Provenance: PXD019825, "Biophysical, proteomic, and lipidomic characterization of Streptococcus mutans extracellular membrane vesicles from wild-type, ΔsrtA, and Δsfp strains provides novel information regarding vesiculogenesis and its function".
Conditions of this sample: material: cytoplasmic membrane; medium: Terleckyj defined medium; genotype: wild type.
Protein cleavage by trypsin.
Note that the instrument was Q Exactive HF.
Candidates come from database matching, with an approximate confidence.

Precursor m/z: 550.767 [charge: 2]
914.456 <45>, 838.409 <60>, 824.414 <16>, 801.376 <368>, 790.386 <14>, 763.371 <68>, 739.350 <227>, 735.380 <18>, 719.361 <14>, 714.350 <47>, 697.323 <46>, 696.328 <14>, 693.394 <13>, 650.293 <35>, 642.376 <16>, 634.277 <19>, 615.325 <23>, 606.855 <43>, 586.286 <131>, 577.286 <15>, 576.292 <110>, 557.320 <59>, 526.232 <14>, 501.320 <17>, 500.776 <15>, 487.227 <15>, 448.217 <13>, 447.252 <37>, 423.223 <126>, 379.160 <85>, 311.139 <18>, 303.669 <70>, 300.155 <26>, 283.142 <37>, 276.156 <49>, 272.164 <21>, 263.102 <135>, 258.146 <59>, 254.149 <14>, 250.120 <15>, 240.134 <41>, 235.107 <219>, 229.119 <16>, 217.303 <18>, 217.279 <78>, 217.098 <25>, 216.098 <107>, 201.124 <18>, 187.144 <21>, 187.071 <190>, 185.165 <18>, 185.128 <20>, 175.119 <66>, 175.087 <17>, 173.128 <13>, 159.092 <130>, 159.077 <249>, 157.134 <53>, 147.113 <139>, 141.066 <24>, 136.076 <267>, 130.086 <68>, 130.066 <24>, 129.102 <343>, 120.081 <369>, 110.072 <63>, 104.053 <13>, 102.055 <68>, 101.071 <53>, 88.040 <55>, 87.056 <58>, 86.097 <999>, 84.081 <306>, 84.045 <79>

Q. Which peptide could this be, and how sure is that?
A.
  DAISQYFEK	99%

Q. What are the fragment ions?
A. 147.11 -> y1 | 276.16 -> y2 | 423.22 -> y3 | 586.29 -> y4 | 714.35 -> y5 | 801.38 -> y6 | 914.46 -> y7 | 187.07 -> b2 | 300.16 -> b3 | 129.10 -> y1-H2O | 130.09 -> y1-NH3 | 258.15 -> y2-H2O | 696.33 -> y5-H2O | 697.32 -> y5-NH3 | 88.04 -> a1 | 159.08 -> a2 | 272.16 -> a3 | 157.13 -> internal AI-CO | 173.13 -> internal IS-CO | 185.13 -> internal AI | 201.12 -> internal IS | 216.10 -> internal SQ | 283.14 -> internal YF-CO | 311.14 -> internal YF | 379.16 -> internal SQY | 526.23 -> internal SQYF | 84.05 -> immonium E-H2O | 84.08 -> immonium K-NH3 | 86.10 -> immonium L/I | 101.07 -> immonium Q | 102.06 -> immonium E | 120.08 -> immonium F | 136.08 -> immonium Y

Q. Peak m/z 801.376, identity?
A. Peak m/z 801.376 -> y6: the last 6 residues (SQYFEK), charge 1+.

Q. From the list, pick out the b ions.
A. b2 and b3.